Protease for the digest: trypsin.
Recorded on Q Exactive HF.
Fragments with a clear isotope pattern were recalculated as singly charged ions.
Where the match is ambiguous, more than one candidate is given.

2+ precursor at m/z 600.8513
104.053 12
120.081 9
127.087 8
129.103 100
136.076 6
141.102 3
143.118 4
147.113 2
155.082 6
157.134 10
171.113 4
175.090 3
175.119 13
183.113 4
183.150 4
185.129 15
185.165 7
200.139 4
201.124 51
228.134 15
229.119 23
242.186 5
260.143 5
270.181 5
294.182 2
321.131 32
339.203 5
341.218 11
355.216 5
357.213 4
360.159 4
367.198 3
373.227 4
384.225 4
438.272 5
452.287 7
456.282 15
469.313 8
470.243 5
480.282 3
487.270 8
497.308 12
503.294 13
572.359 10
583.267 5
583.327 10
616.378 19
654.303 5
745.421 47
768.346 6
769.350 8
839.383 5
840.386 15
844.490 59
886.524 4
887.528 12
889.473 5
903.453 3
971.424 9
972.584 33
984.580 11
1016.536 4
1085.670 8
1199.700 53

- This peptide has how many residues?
  10 residues in total.

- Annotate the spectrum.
  175.119	y1
201.124	a2
229.119	b2
339.203	b3-18
357.213	b3
438.272	b4-18
456.282	b4
503.294	y4
616.378	y5
745.421	y6
844.490	y7
972.584	y8
1085.670	y9

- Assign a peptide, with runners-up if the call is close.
  DLKVELSQLR
Confidence: 99%

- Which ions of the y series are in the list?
  y1, y4, y5, y6, y7, y8 and y9.

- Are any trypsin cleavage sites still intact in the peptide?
  1, located after K3.

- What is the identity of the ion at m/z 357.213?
  The ion b3 accounts for m/z 357.213: the first 3 residues (DLK), charge 1+.